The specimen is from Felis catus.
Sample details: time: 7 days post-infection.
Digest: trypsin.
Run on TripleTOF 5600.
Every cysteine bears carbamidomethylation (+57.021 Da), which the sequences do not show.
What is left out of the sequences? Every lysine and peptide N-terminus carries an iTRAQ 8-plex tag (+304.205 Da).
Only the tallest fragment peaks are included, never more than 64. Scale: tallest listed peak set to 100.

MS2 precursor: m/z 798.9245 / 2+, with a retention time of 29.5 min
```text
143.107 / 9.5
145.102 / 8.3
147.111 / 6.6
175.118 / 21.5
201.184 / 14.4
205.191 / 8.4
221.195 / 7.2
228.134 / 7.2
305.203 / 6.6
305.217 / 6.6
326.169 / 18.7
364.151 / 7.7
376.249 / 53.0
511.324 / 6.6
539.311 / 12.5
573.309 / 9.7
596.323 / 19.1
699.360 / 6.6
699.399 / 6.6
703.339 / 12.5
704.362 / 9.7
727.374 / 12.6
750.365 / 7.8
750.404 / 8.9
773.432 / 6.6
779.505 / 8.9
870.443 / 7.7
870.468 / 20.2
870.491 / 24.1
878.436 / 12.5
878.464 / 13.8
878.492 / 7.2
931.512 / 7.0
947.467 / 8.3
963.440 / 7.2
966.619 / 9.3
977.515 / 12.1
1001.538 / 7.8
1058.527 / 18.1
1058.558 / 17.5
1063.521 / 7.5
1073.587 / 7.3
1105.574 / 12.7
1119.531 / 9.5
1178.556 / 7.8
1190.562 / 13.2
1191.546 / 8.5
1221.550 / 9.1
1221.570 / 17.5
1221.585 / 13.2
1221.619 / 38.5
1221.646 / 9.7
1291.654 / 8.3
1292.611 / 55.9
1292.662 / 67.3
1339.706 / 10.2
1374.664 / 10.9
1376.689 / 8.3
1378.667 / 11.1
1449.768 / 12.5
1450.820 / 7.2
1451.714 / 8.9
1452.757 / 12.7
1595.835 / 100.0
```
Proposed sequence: AYGMPSLAAAGQR (99%)
Molecular formula: C62[13C]7H113N20[15N]O20S
Error: -3.3 ppm
Bond coverage: 7 of 12
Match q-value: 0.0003
Organism: Felis catus
Neutral mass: 1595.834 Da
Order not shown by the fragments: S6-L7, A8-Q12
Matched peaks:
175.12  y1
376.25  b1
511.32  a2
539.31  b2
573.31  y6
727.37  b4
773.43  y8
870.47  y9
1001.54  y10
1058.53  y11
1221.62  y12